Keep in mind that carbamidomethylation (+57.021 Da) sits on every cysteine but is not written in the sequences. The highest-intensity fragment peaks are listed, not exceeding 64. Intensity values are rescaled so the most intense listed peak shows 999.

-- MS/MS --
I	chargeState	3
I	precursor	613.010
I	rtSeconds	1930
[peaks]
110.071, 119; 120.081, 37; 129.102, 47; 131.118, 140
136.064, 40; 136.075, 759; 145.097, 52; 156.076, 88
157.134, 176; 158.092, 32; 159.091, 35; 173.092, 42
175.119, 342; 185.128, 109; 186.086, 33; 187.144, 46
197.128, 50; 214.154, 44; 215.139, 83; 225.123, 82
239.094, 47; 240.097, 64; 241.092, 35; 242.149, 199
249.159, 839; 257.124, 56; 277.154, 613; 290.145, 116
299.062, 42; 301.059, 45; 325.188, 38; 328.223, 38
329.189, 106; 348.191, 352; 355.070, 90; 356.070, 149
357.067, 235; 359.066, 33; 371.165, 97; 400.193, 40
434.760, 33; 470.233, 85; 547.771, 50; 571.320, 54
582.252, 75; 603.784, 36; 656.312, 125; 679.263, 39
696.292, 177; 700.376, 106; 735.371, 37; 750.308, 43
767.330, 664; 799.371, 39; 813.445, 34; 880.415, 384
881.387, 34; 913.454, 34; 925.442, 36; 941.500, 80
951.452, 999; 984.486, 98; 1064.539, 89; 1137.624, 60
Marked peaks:
175.119 y1 +R
329.189 y3 +PG
571.320 y5 +IE
813.445 y7 +LE
941.500 y8 +Q
1137.624 y10 +PV
185.128 b2 +IA
158.092 y1-NH3
277.154 y5-H2O++
157.134 a2
325.188 int(PVQ)
110.071 H immonium
Suggested sequence: IAAHLGHPVQLEIEPGR (prob. 90%)
Modifications: none
Molecular formula: C82H133N25O23
Monoisotopic mass: 1836.0006 Da
Backbone bonds with an ion: 7 of 16
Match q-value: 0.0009

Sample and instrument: Proteolytic enzyme: trypsin. Mass spectrometer Q Exactive, fragmentation HCD.